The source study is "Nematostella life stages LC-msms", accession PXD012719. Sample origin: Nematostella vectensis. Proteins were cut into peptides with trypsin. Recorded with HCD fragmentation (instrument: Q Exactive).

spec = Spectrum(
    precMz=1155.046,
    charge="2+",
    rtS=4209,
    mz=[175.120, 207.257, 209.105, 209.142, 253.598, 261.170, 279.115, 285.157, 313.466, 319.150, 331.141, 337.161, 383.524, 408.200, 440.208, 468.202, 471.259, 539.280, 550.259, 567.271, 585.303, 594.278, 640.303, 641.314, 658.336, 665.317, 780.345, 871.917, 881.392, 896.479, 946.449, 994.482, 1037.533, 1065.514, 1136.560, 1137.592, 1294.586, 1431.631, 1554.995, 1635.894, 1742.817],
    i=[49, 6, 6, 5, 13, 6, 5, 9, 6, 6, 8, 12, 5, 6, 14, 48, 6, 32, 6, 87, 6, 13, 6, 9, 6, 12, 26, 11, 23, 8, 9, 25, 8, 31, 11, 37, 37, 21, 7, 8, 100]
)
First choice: MAQHVPTLHPTSEELSMGGMR (0.90)
Molecular formula: C96H157N29O31S3
Monoisotopic mass: 2308.0762 Da
From protein: small monomeric GTPase (NEMVEDRAFT_v1g234402, A7RS05)
Residues whose order the peaks leave open: M1-Q3, P6-L8, P10-M20
Fragment assignments: 175.120 = y1; 331.141 = b3; 337.161 = internal AQH; 440.208 = a4; 468.202 = b4; 567.271 = b5; 871.917 = y16^2; 1294.586 = y12; 1431.631 = y13; 1742.817 = y16